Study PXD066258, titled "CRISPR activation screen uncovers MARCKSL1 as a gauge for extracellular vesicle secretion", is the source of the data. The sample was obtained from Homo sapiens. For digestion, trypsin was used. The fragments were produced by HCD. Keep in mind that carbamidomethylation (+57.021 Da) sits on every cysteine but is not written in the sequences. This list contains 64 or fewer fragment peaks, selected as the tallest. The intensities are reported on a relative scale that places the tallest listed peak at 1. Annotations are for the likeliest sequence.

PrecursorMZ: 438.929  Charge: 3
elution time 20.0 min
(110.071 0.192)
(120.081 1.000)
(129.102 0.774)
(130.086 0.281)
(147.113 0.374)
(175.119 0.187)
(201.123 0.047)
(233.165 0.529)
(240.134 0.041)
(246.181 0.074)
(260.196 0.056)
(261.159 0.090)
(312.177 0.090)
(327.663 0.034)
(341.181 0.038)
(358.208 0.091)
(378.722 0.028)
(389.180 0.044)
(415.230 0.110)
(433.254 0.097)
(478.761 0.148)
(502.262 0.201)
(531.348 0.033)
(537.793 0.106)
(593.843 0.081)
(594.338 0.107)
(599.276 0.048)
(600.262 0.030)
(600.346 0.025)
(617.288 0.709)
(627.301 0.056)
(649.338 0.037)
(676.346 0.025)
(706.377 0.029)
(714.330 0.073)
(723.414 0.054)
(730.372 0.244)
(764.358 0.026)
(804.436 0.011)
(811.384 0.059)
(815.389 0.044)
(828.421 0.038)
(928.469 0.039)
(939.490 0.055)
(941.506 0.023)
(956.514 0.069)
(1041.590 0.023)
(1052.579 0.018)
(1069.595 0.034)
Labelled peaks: b2-H2O^2 at 120.081, y1-H2O at 129.102, y1 at 147.113, y1-NH3 at 130.086, b8^2 at 478.761, p-NH3^3 at 433.254, y10^2 at 593.843, y2 at 246.181, b8 at 956.514, b8-NH3 at 939.490, b2-NH3 at 240.134, b9 at 1069.595, b5-NH3^2 at 327.663, y5 at 531.348, y9-NH3 at 1041.590, b9-NH3 at 1052.579
Assignment: KQREEITAIVK
Chance of being right: 99%
Modifications: none
Cleavages seen: 5 of 10
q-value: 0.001
Order taken from the database: Q2-I6, T7-A8